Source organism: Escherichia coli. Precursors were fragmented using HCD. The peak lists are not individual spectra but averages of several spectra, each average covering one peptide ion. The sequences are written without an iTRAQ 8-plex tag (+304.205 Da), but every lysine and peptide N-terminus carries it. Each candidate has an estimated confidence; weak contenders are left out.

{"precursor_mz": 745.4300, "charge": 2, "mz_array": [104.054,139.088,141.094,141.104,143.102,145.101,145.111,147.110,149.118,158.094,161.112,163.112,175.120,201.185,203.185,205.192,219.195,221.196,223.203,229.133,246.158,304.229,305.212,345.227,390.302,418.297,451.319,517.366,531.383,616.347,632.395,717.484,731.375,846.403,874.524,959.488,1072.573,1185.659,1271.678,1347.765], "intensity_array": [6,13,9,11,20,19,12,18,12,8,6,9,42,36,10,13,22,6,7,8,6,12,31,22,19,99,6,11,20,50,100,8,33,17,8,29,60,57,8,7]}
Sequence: IIIDDAAEVAR (prob. 0.99)
Elemental formula: C58[13C]7H112N17[15N]O21
Monoisotopic mass: 1488.8455 Da
Matched intensity: 51%
Bond coverage: 8 of 10
Order not shown by the fragments: A6-E8
Identified fragments: 158.094 is y1-NH3, 175.120 is y1, 229.133 is y2-NH3, 246.158 is y2, 305.212 is intact tag, 345.227 is y3, 390.302 is a1, 418.297 is b1, 531.383 is b2, 616.347 is y6, 731.375 is y7, 846.403 is y8, 874.524 is b5, 959.488 is y9, 1072.573 is y10